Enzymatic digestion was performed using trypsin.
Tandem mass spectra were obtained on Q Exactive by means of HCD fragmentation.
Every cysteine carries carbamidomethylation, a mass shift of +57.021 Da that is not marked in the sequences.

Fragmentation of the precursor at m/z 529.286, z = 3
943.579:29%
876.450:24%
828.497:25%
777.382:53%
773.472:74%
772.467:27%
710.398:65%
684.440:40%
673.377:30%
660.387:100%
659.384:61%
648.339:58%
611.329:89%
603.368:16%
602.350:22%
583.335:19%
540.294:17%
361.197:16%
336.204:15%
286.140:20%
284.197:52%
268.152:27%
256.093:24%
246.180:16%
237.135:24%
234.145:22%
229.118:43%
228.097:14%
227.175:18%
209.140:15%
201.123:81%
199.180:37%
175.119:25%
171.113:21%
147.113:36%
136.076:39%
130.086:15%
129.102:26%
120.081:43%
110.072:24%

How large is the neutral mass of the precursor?
1584.836 Da, obtained as 3 × (m/z − 1.00728).

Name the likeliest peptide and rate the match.
HVVFGAVVEGMDVVK
Confidence: 0.99

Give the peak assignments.
110.07 -> imm(H) | 120.08 -> imm(F) | 129.10 -> y1-H2O | 130.09 -> y1-NH3 | 147.11 -> y1 | 209.14 -> a2 | 237.14 -> b2 | 246.18 -> y2 | 286.14 -> int. VEG | 336.20 -> b3 | 540.29 -> b5 | 583.34 -> a6 | 611.33 -> b6 | 648.34 -> y6 | 710.40 -> b7 | 777.38 -> y7 | 876.45 -> y8

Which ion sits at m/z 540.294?
m/z 540.294 is b5: the first 5 residues (HVVFG), charge 1+.

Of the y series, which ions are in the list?
y1, y2, y6, y7 and y8.

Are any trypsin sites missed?
Count: 0.